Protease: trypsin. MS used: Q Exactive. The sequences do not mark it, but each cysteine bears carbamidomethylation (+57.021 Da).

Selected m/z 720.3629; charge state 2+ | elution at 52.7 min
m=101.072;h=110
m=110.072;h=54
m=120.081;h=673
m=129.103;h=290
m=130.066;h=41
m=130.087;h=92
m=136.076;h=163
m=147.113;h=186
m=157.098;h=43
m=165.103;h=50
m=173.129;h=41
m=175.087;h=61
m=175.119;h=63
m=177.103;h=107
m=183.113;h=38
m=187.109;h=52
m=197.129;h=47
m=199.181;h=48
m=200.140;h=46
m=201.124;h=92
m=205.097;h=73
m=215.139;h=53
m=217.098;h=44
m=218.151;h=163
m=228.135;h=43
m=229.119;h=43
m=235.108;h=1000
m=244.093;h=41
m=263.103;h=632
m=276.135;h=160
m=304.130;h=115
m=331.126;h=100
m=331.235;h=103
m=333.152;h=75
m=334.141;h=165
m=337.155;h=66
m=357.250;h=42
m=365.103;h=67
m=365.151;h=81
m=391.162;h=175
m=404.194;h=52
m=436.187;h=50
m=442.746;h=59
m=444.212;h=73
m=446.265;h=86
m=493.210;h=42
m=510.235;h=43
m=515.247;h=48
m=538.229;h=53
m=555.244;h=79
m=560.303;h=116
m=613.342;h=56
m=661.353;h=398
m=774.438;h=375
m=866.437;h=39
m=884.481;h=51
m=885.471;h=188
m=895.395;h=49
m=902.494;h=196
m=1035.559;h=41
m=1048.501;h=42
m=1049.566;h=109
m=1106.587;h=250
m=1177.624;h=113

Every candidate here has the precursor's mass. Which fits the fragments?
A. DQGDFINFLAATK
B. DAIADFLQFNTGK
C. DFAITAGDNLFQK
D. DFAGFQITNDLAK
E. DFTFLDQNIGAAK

D: DFAGFQITNDLAK. Looking at matched b and y ions, we get 2 for A, 1 for B, 5 for C, 15 for D and 4 for E.

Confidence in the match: 99%
Fragment ions: 235.108 (a2), 120.081 (immonium F), 263.103 (b2), 661.353 (y6), 774.438 (y7), 129.103 (y1-H2O), 1106.587 (y10), 902.494 (y8), 885.471 (y8-NH3), 147.113 (y1), 391.162 (b4), 334.141 (b3), 218.151 (y2), 276.135 (int(FQ)), 560.303 (y5), 1177.624 (y11), 101.072 (immonium Q), 1049.566 (y9), 177.103 (int(GF-CO)), 331.235 (y3), 331.126 (int(TND)), 130.087 (y1-NH3), 201.124 (y2-NH3), 446.265 (y4), 444.212 (int(ITND)), 205.097 (int(GF)), 442.746 (y8-H2O^2), 215.139 (int(IT)), 538.229 (b5), 404.194 (int(AGFQ)), 884.481 (y8-H2O), 197.129 (int(IT-H2O)), 200.140 (y2-H2O), 510.235 (a5), 229.119 (int(DL))